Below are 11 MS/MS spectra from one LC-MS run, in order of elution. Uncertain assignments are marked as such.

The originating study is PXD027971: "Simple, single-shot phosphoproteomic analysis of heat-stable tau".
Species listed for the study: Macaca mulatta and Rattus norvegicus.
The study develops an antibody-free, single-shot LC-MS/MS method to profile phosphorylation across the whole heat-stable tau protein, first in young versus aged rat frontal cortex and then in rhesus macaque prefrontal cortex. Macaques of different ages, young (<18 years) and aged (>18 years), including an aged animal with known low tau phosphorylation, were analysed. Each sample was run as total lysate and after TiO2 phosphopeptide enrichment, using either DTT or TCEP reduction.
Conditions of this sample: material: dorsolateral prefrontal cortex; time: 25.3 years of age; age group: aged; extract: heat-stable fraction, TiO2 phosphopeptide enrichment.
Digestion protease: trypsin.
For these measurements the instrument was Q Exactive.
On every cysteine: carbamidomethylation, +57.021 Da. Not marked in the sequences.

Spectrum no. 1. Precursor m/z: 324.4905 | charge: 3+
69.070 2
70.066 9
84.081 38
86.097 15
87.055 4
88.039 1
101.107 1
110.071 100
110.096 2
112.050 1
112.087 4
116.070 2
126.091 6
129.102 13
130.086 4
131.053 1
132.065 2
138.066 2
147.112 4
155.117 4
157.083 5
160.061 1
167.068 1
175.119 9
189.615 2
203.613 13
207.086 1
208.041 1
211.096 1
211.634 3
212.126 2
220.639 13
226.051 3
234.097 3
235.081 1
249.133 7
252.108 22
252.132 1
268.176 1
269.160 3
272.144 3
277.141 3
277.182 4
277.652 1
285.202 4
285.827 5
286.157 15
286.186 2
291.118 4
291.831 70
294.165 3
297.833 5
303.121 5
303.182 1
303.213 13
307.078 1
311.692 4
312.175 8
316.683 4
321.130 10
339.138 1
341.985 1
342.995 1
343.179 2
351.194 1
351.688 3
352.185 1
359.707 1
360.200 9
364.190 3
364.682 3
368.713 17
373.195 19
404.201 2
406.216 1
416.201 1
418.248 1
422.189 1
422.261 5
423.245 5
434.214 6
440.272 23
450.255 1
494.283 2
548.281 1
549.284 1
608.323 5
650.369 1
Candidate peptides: {"HNS[Phospho]LHRK": "near certain, 99%"}
Share of listed intensity explained: 66%; Precursor neutral mass: 970.450 Da
Identified fragments: [(147.112, "y1+ +K"), (303.213, "y2+ +R"), (440.272, "y3+ +H"), (220.639, "y3++"), (277.182, "y4++ +L"), (252.108, "b2+ +HN"), (129.102, "y1-H2O+"), (130.086, "y1-NH3+"), (285.202, "y2-H2O+"), (286.186, "y2-NH3+"), (422.261, "y3-H2O+"), (423.245, "y3-NH3+"), (212.126, "y3-NH3++"), (311.692, "y5-H3PO4++"), (368.713, "y6-H3PO4++"), (234.097, "b2-H2O+"), (235.081, "b2-NH3+"), (321.130, "b3-H3PO4+"), (434.214, "b4-H3PO4+"), (364.190, "b6-H3PO4++"), (291.831, "prec-H3PO4+++"), (294.165, "internal HR"), (84.081, "K-NH3 immonium"), (86.097, "L/I immonium"), (87.055, "N immonium"), (101.107, "K immonium"), (110.071, "H immonium"), (112.087, "R-NH3 immonium")]

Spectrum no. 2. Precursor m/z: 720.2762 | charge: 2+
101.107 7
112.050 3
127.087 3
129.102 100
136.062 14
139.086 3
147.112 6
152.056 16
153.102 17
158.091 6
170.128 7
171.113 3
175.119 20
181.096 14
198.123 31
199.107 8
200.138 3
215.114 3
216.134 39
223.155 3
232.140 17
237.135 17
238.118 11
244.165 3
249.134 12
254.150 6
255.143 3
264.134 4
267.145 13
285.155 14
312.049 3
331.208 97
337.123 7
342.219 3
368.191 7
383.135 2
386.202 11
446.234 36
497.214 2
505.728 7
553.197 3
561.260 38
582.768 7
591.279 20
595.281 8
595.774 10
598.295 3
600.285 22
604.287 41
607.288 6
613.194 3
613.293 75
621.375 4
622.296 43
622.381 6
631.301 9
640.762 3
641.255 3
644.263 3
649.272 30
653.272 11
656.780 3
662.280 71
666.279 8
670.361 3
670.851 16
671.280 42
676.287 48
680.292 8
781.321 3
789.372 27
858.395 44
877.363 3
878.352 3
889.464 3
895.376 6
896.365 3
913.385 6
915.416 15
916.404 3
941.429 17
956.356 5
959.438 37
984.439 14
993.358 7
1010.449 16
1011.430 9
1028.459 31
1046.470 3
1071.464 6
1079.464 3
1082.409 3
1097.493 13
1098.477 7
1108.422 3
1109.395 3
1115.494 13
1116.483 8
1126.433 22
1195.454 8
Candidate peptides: {"KSS[Phospho]TS[Phospho]IDDDVGR": "very likely, 90%", "KS[Phospho]STS[Phospho]IDDDVGR": "long shot, 10%"}
Localization is not certain.
Share of listed intensity explained: 38%; Precursor neutral mass: 1438.538 Da
Identified fragments (top candidate): [(175.119, "y1+ +R"), (232.140, "y2+ +G"), (331.208, "y3+ +V"), (446.234, "y4+ +D"), (561.260, "y5+ +D"), (676.287, "y6+ +D"), (789.372, "y7+ +I"), (216.134, "b2+ +KS"), (383.135, "b3+ +S[Phospho]"), (158.091, "y1-NH3+"), (215.114, "y2-NH3+"), (858.395, "y8-H3PO4+"), (959.438, "y9-H3PO4+"), (1126.433, "y10-H3PO4+"), (198.123, "b2-H2O+"), (199.107, "b2-NH3+"), (285.155, "b3-H3PO4+"), (386.202, "b4-H3PO4+"), (553.197, "b5-H3PO4+"), (666.279, "b6-H3PO4+"), (101.107, "a1+"), (671.280, "prec-H3PO4++")]

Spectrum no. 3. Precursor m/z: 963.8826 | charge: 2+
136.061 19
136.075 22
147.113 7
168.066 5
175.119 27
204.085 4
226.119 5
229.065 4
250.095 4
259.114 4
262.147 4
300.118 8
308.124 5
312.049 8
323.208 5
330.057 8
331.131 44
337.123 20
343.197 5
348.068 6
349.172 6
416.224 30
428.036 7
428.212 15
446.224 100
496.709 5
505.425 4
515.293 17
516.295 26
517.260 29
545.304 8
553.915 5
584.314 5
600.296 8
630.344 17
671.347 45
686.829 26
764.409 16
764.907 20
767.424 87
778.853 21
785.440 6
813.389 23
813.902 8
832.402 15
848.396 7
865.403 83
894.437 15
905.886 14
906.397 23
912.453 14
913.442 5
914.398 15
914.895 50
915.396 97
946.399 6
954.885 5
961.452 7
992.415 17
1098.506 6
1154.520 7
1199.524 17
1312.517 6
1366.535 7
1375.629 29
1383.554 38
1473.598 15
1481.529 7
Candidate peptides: {"GSETGSET[Phospho]HESDLAPSDK": "toss-up, 45%", "GSET[Phospho]GSETHESDLAPSDK": "long shot, 20%", "GSETGS[Phospho]ETHESDLAPSDK": "long shot, 10%", "GS[Phospho]ETGSETHESDLAPSDK": "long shot, 10%"}
Localization is not certain.
Precursor neutral mass: 1925.751 Da
Identified fragments (top candidate): [(147.113, "y1+ +K"), (349.172, "y3+ +SD"), (446.224, "y4+ +P"), (517.260, "y5+ +A"), (630.344, "y6+ +L"), (832.402, "y8+ +SD"), (961.452, "y9+ +E"), (1098.506, "y10+ +H"), (1481.529, "b14+"), (428.212, "y4-H2O+"), (1312.517, "b13-H3PO4+"), (1383.554, "b14-H3PO4+"), (914.895, "prec-H3PO4++"), (954.885, "prec-H2O++"), (300.118, "internal PSD"), (915.396, "prec-H3PO4++ isotope")]

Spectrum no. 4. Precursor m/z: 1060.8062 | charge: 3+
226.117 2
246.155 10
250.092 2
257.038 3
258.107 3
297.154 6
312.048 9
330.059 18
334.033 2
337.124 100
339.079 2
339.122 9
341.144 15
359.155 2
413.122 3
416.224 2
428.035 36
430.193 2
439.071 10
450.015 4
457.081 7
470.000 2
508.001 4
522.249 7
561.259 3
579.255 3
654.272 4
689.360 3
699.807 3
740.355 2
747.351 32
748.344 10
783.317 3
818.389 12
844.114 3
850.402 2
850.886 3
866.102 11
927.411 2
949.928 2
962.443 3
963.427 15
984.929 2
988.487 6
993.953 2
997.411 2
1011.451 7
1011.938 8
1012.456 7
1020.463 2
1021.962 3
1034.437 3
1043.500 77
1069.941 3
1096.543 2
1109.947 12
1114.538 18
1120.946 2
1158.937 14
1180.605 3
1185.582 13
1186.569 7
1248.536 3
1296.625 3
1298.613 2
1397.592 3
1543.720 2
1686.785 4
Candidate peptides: {"AGETPS[Phospho]EEKKGEGDAATEQAAPQAPASSEEK": "likely, 70%", "AGET[Phospho]PSEEKKGEGDAATEQAAPQAPASSEEK": "long shot, 20%"}
Localization is not certain.
Precursor neutral mass: 3179.397 Da
Identified fragments (top candidate): [(579.255, "y5+"), (747.351, "y7+ +PA"), (818.389, "y8+ +A"), (1043.500, "y10+ +PQ"), (522.249, "y10++"), (1114.538, "y11+ +A"), (1185.582, "y12+ +A"), (1543.720, "y15+ +TEQ"), (993.953, "y20++"), (258.107, "b3+ +AGE"), (359.155, "b4+ +T"), (561.259, "y5-H2O+"), (1296.625, "y13-NH3+"), (341.144, "b4-H2O+"), (654.272, "b7-H3PO4+"), (783.317, "b8-H3PO4+"), (1096.543, "b11-H3PO4+"), (984.929, "b20-H3PO4++"), (1020.463, "b21-H3PO4++"), (297.154, "internal APQ"), (430.193, "internal ATEQ")]

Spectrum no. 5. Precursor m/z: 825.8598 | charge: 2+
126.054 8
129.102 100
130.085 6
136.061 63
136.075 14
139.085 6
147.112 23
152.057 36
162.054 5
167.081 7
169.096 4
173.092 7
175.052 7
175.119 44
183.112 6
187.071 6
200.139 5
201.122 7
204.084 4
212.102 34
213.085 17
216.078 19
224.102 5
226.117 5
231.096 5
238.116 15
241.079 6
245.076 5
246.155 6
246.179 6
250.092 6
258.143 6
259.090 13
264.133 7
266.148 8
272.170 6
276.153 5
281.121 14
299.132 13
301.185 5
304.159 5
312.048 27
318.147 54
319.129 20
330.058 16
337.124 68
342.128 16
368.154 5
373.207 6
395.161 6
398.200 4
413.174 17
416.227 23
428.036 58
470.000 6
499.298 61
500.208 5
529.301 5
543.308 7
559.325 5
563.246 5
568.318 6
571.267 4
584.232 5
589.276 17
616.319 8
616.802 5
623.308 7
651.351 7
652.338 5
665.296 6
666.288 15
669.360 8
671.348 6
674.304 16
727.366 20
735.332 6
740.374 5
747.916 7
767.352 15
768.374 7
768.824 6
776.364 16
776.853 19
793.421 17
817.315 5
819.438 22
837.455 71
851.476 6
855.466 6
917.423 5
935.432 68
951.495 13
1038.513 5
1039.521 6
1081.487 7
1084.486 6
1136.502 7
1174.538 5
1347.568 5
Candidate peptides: {"ESSPNSNPATS[Phospho]PGGIR": "near certain, 98%"}
Share of listed intensity explained: 28%; Precursor neutral mass: 1649.705 Da
Identified fragments: [(175.119, "y1+ +R"), (499.298, "y5+"), (666.288, "y6+ +S[Phospho]"), (935.432, "y9+ +PAT"), (1136.502, "y11+ +SN"), (674.304, "y13++ +PN"), (568.318, "y6-H3PO4+"), (669.360, "y7-H3PO4+"), (837.455, "y9-H3PO4+"), (917.423, "y9-H2O+"), (951.495, "y10-H3PO4+"), (665.296, "y13-H2O++"), (584.232, "b6-H2O+"), (212.102, "internal PGG"), (281.121, "internal SPN-H2O"), (299.132, "internal SPN"), (413.174, "internal PNSN")]

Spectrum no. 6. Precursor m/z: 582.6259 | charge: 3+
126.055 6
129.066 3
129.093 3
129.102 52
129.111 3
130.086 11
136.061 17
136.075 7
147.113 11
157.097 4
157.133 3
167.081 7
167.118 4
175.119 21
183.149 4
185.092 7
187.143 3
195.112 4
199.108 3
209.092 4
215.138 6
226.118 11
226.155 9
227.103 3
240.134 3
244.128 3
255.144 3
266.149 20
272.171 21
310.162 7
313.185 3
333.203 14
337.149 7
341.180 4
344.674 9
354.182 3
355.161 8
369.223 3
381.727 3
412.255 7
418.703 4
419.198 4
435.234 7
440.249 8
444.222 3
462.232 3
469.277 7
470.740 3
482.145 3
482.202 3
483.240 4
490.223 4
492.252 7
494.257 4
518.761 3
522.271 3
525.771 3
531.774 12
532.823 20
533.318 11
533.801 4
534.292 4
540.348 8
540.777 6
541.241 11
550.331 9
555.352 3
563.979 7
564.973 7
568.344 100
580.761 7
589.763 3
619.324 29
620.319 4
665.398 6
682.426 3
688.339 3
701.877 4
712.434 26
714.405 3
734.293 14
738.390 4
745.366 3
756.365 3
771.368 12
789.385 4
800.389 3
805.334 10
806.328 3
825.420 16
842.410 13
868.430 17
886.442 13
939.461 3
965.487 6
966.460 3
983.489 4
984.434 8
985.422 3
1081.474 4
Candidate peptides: {"KPSVGVPPPTS[Phospho]PSYPR": "near certain, 98%"}
Share of listed intensity explained: 48%; Precursor neutral mass: 1744.856 Da
Identified fragments: [(175.119, "y1+ +R"), (272.171, "y2+ +P"), (435.234, "y3+ +Y"), (522.271, "y4+ +S"), (619.324, "y5+ +P"), (310.162, "y5++"), (1081.474, "y9+"), (541.241, "y9++"), (589.763, "y10++ +P"), (226.155, "b2+ +KP"), (313.185, "b3+ +S"), (157.097, "b3++"), (412.255, "b4+ +V"), (469.277, "b5+ +G"), (568.344, "b6+ +V"), (665.398, "b7+ +P"), (333.203, "b7++"), (381.727, "b8++ +P"), (255.144, "y2-NH3+"), (688.339, "y6-H3PO4+"), (344.674, "y6-H3PO4++"), (789.385, "y7-H3PO4+"), (886.442, "y8-H3PO4+"), (983.489, "y9-H3PO4+"), (492.252, "y9-H3PO4++"), (540.777, "y10-H3PO4++"), (580.761, "y10-H2O++"), (800.389, "y15-H2O++"), (550.331, "b6-H2O+"), (540.348, "a6+"), (167.081, "internal PS-H2O"), (167.118, "internal PP-CO"), (185.092, "internal PS"), (195.112, "internal PP"), (199.108, "internal PT"), (226.118, "internal SVG-H2O"), (244.128, "internal SVG"), (341.180, "internal PSVG"), (440.249, "internal PSVGV"), (136.075, "Y immonium")]

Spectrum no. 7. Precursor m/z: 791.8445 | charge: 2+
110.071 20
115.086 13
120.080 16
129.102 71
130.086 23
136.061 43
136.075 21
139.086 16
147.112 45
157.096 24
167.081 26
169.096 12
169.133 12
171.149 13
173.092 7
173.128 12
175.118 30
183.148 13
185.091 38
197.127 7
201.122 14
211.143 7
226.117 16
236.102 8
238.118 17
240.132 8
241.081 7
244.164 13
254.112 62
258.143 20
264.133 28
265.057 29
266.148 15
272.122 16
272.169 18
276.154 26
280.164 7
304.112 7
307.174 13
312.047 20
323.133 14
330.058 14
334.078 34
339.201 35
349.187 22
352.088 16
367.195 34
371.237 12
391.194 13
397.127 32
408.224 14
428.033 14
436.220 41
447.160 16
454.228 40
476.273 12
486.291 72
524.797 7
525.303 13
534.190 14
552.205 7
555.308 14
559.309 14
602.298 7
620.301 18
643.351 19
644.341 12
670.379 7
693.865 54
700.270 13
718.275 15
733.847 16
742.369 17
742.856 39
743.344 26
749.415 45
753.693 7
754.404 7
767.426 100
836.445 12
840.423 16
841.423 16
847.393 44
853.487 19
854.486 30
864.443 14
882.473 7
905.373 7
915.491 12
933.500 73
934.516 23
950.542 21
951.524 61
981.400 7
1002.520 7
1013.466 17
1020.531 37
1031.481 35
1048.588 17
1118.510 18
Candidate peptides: {"S[Phospho]PSLSPSPPS[Phospho]PIEK": "toss-up, 45%", "S[Phospho]PSLSPS[Phospho]PPSPIEK": "long shot, 25%", "SPS[Phospho]LSPSPPS[Phospho]PIEK": "long shot, 15%"}
Localization is not certain.
Precursor neutral mass: 1581.674 Da
Identified fragments (top candidate): [(147.112, "y1+ +K"), (276.154, "y2+ +E"), (486.291, "y4+ +PI"), (847.393, "y7+ +PPS[Phospho]"), (1031.481, "y9+ +PS"), (1118.510, "y10+ +S"), (265.057, "b2+ +S[Phospho]P"), (352.088, "b3+ +S"), (552.205, "b5+ +LS"), (129.102, "y1-H2O+"), (130.086, "y1-NH3+"), (258.143, "y2-H2O+"), (555.308, "y5-H3PO4+"), (749.415, "y7-H3PO4+"), (836.445, "y8-H3PO4+"), (933.500, "y9-H3PO4+"), (1013.466, "y9-H2O+"), (1020.531, "y10-H3PO4+"), (167.081, "b2-H3PO4+"), (254.112, "b3-H3PO4+"), (334.078, "b3-H2O+"), (367.195, "b4-H3PO4+"), (447.160, "b4-H2O+"), (454.228, "b5-H3PO4+"), (534.190, "b5-H2O+"), (718.275, "b7-H2O+"), (742.856, "prec-H3PO4++"), (272.122, "internal SPS")]

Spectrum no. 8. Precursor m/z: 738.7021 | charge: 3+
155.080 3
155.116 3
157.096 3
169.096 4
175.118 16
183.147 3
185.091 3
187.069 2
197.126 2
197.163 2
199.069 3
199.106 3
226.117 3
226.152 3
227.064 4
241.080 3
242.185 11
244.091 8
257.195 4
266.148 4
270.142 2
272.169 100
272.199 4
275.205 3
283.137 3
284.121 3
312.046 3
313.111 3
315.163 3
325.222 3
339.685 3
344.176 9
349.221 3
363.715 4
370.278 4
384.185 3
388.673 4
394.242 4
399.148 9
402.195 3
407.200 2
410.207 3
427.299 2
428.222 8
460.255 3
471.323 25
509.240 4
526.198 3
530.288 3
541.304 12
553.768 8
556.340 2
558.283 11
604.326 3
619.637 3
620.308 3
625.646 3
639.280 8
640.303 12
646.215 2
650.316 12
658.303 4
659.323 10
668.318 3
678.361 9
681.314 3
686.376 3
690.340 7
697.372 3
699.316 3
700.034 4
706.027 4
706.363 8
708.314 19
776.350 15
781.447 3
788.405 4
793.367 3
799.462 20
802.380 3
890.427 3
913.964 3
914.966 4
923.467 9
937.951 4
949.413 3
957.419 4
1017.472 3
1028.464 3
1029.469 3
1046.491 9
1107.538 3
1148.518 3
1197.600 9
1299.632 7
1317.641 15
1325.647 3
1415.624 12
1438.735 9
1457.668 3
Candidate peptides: {"LKKGESGVPGEDAGLHLSS[Phospho]PR": "very likely, 95%"}
Share of listed intensity explained: 54%; Precursor neutral mass: 2213.084 Da
Identified fragments: [(175.118, "y1+ +R"), (272.169, "y2+ +P"), (526.198, "y4+ +SS[Phospho]"), (639.280, "y5+ +L"), (388.673, "y6++ +H"), (1017.472, "y9+ +AGL"), (509.240, "y9++"), (1415.624, "y13+"), (708.314, "y13++"), (658.303, "y19+++"), (242.185, "b2+ +LK"), (370.278, "b3+ +K"), (427.299, "b4+ +G"), (556.340, "b5+ +E"), (799.462, "b8+ +SGV"), (1197.600, "b12+"), (1325.647, "b14+ +AG"), (1438.735, "b15+ +L"), (788.405, "b16++ +H"), (428.222, "y4-H3PO4+"), (541.304, "y5-H3PO4+"), (678.361, "y6-H3PO4+"), (339.685, "y6-H3PO4++"), (460.255, "y9-H3PO4++"), (1317.641, "y13-H3PO4+"), (659.323, "y13-H3PO4++"), (781.447, "b8-H2O+"), (1107.538, "prec++"), (155.080, "internal PG"), (157.096, "internal GV"), (187.069, "internal GE"), (197.126, "internal VP"), (244.091, "internal DAG"), (257.195, "internal KK"), (284.121, "internal PGE"), (315.163, "internal KGE"), (399.148, "internal PGED"), (402.195, "internal KGES")]

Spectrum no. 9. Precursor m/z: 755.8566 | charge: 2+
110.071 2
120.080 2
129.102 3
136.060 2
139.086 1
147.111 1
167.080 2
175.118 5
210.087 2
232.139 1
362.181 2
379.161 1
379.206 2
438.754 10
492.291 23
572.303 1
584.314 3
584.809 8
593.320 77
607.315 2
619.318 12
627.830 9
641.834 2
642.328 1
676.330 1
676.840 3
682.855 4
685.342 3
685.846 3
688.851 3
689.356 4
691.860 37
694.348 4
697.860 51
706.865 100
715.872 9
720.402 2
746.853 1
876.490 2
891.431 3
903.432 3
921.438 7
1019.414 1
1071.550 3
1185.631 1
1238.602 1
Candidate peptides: {"ASS[Phospho]PPDRIDIFGR": "very likely, 95%"}
Share of listed intensity explained: 63%; Precursor neutral mass: 1509.699 Da
Identified fragments: [(175.118, "y1+ +R"), (232.139, "y2+ +G"), (379.206, "y3+ +F"), (492.291, "y4+ +I"), (607.315, "y5+ +D"), (720.402, "y6+ +I"), (438.754, "y7++ +R"), (1185.631, "y10+ +PPD"), (593.320, "y10++"), (1019.414, "b9+"), (362.181, "y3-NH3+"), (1071.550, "y9-NH3+"), (584.314, "y10-H2O++"), (584.809, "y10-NH3++"), (627.830, "y11-H3PO4++"), (921.438, "b9-H3PO4+"), (1238.602, "b12-H3PO4+"), (706.865, "prec-H3PO4++"), (746.853, "prec-H2O++"), (694.348, "internal PPDRID"), (120.080, "F immonium")]

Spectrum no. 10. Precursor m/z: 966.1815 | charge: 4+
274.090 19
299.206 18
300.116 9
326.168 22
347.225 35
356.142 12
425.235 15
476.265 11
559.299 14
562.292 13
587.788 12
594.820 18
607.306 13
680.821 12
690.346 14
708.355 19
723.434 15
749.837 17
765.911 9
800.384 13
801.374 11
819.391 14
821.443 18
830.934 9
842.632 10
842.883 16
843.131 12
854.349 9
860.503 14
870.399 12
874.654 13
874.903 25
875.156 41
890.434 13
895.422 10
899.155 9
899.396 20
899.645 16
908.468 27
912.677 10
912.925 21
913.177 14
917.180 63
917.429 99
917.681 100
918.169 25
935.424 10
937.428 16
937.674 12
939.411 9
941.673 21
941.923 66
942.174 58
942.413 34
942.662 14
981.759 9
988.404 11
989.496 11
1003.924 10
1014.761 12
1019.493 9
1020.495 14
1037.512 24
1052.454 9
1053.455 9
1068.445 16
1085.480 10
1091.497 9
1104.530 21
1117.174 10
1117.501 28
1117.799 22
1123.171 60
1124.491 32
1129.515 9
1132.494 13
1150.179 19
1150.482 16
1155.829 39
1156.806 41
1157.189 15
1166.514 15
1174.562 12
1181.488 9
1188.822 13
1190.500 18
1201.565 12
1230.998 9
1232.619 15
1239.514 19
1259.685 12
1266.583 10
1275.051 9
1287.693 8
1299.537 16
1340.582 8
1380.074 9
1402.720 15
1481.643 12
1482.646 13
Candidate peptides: {"VAKPDLVHQEAVDKEES[Phospho]YES[Phospho]SGEHESLTMESLK": "long shot, 20%", "VAKPDLVHQEAVDKEES[Phospho]YESS[Phospho]GEHESLTMESLK": "long shot, 20%", "VAKPDLVHQEAVDKEESYES[Phospho]S[Phospho]GEHESLTMESLK": "long shot, 15%", "VAKPDLVHQEAVDKEESY[Phospho]ESS[Phospho]GEHESLTMESLK": "long shot, 10%"}
Localization is not certain.
Precursor neutral mass: 3860.697 Da
Identified fragments (top candidate): [(347.225, "y3+ +SLK"), (476.265, "y4+ +E"), (607.306, "y5+ +M"), (708.355, "y6+ +T"), (821.443, "y7+ +L"), (908.468, "y8+ +S"), (1037.512, "y9+ +E"), (1174.562, "y10+ +H"), (587.788, "y10++"), (680.821, "y12++ +GE"), (1117.799, "y28+++"), (299.206, "b3+ +VAK"), (723.434, "b7+"), (860.503, "b8+ +H"), (559.299, "b10++ +QE"), (594.820, "b11++ +A"), (1287.693, "b12+ +V"), (1402.720, "b13+ +D"), (765.911, "b14++ +K"), (1124.491, "b19++"), (690.346, "y6-H2O+"), (1019.493, "y9-H2O+"), (1020.495, "y9-NH3+"), (988.404, "y17-H3PO4++"), (1181.488, "y20-H3PO4++"), (941.673, "prec-H3PO4++++"), (326.168, "internal PDL"), (425.235, "internal PDLV"), (562.292, "internal PDLVH"), (941.923, "prec-H3PO4++++ isotope"), (942.174, "prec-H3PO4++++ 2nd isotope")]

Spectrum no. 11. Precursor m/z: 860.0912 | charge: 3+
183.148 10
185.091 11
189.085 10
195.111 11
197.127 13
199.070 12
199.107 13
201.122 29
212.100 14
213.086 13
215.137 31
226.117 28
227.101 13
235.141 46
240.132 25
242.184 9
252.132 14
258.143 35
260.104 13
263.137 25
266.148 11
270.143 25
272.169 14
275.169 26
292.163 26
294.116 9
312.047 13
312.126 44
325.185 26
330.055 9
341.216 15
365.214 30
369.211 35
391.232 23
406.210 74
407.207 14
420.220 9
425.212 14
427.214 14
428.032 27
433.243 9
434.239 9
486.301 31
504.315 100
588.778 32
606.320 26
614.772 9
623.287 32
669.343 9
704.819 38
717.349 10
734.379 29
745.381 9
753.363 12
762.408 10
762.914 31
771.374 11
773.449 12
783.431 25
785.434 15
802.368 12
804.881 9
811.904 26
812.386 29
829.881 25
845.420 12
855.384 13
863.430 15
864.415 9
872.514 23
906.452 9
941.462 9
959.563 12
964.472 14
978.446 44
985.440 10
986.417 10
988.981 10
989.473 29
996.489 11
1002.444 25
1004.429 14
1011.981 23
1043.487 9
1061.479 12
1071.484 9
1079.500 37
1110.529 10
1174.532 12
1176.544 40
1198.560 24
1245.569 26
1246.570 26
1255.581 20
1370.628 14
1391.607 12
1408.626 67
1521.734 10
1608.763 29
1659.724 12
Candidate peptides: {"VYKLPTAVSLYS[Phospho]PTDEQSIMQK": "near certain, 99%"}
Share of listed intensity explained: 52%; Precursor neutral mass: 2577.252 Da
Identified fragments: [(275.169, "y2+ +QK"), (406.210, "y3+ +M"), (606.320, "y5+ +SI"), (734.379, "y6+ +Q"), (863.430, "y7+ +E"), (978.446, "y8+ +D"), (1079.500, "y9+ +T"), (1176.544, "y10+ +P"), (588.778, "y10++"), (263.137, "b2+ +VY"), (391.232, "b3+ +K"), (504.315, "b4+ +L"), (773.449, "b7+ +PTA"), (872.514, "b8+ +V"), (959.563, "b9+ +S"), (258.143, "y2-NH3+"), (717.349, "y6-NH3+"), (845.420, "y7-H2O+"), (1061.479, "y9-H2O+"), (1245.569, "y11-H3PO4+"), (623.287, "y11-H3PO4++"), (1408.626, "y12-H3PO4+"), (704.819, "y12-H3PO4++"), (1521.734, "y13-H3PO4+"), (1608.763, "y14-H3PO4+"), (804.881, "y14-H3PO4++"), (988.981, "y18-H3PO4++"), (486.301, "b4-H2O+"), (235.141, "a2+"), (199.107, "internal PT"), (201.122, "internal SL"), (242.184, "internal KL"), (252.132, "internal PTA-H2O"), (260.104, "internal MQ"), (270.143, "internal PTA"), (292.163, "internal YK"), (369.211, "internal PTAV"), (1246.570, "y11-H3PO4+ isotope")]